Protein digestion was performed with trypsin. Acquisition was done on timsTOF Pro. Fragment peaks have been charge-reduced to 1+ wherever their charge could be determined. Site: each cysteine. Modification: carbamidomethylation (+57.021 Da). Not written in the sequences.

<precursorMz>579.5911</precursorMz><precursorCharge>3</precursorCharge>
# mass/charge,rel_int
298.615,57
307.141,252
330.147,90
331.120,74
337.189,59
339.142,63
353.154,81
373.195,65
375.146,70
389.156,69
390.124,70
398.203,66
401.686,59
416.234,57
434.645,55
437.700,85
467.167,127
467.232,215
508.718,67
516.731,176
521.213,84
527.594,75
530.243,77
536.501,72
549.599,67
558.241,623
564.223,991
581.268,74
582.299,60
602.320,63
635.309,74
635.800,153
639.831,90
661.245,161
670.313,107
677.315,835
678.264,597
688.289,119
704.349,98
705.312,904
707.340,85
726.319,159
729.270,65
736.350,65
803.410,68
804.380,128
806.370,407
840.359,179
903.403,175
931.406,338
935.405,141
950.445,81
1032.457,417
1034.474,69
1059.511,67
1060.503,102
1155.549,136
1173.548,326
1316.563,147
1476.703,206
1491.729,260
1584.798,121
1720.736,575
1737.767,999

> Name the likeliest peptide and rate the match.
RPGSCFPEKNPCCK
Conf.: secure

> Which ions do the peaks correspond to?
y2 (307.141) | y5-NH3²⁺ (331.120) | b6²⁺ (353.154) | b7²⁺ (401.686) | y3 (467.167) | y8²⁺ (516.731) | b5 (558.241) | y4 (564.223) | y9-H2O²⁺ (581.268) | b11²⁺ (635.800) | y5-NH3 (661.245) | a6 (677.315) | y5 (678.264) | b6-NH3 (688.289) | b6 (705.312) | int(PEKNPC) (726.319) | y6 (806.370) | b8 (931.406) | y7 (935.405) | y8 (1032.457) | b9 (1059.511) | b10-H2O (1155.549) | b10 (1173.548)

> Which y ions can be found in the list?
y2, y3, y4, y5, y6, y7 and y8.

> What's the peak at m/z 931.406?
You are looking at b8 at m/z 931.406, which corresponds to the first 8 residues (RPGSCFPE), charge 1+.

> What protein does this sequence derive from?
Beta-defensin 2 (Defb2, P82020), residues 55 to 68.

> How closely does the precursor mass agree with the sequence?
Taking 579.5937 as the calculated m/z, the error equals -4.5 ppm.